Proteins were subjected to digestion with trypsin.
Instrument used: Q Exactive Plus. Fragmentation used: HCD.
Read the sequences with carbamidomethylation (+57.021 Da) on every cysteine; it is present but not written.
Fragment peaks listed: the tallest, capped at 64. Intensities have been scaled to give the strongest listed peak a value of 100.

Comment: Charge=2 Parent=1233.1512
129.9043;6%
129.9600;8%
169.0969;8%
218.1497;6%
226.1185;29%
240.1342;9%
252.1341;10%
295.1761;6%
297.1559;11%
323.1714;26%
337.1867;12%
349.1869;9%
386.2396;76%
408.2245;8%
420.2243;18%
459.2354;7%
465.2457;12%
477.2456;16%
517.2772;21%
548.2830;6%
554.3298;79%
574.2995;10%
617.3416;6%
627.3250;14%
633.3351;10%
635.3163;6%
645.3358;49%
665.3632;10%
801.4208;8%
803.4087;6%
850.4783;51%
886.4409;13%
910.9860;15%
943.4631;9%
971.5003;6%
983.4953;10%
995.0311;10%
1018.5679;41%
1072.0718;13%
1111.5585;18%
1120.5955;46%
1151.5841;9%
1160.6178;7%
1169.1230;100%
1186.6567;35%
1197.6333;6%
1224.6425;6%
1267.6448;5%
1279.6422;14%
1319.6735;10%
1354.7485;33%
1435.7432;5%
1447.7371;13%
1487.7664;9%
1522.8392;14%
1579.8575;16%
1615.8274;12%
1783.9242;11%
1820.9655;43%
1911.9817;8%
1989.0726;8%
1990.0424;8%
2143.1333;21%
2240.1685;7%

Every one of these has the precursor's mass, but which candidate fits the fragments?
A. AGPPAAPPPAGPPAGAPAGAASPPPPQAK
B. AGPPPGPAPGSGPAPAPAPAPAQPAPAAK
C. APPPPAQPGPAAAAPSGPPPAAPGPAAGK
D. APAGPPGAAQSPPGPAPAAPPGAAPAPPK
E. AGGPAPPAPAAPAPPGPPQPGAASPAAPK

B, peptide AGPPPGPAPGSGPAPAPAPAPAQPAPAAK. How many b and y ions does each candidate match? 10 for A, 33 for B, 3 for C, 5 for D and 4 for E.

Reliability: 99%
Peak labels: y(2) +AK = 218.1497, y(4) +PA = 386.2396, y(6) +PA = 554.3298, y(9) +PAQ = 850.4783, y(11) +PA = 1018.5679, y(13) +PA = 1186.6567, y(15) +PA = 1354.7485, y(17) +PA = 1522.8392, y(18) +G = 1579.8575, y(21) +PGS = 1820.9655, y(21) 2+ = 910.9860, y(23) +PA = 1989.0726, y(23) 2+ = 995.0311, y(25) +PG = 2143.1333, y(25) 2+ = 1072.0718, y(26) +P = 2240.1685, y(26) 2+ = 1120.5955, y(27) 2+ +P = 1169.1230, y(28) 2+ +G = 1197.6333, b(3) +AGP = 226.1185, b(4) +P = 323.1714, b(5) +P = 420.2243, b(6) +G = 477.2456, b(7) +P = 574.2995, b(8) +A = 645.3358, b(11) +PGS = 886.4409, b(12) +G = 943.4631, b(14) +PA = 1111.5585, b(16) +PA = 1279.6422, b(18) +PA = 1447.7371, b(20) +PA = 1615.8274, b(22) +PA = 1783.9242, b(23) +Q = 1911.9817, y(7)-NH3 = 665.3632, y(27)-NH3 2+ = 1160.6178, b(6)-H2O = 459.2354, b(8)-H2O = 627.3250, a(4) = 295.1761, a(8) = 617.3416, prec-NH3 2+ = 1224.6425, internal PA = 169.0969, internal APA = 240.1342, internal GPP = 252.1341, internal PAQ = 297.1559, internal PAPA = 337.1867, internal GPPP = 349.1869, internal PAPAA = 408.2245, internal PAPAQ = 465.2457, internal PPPGPA = 517.2772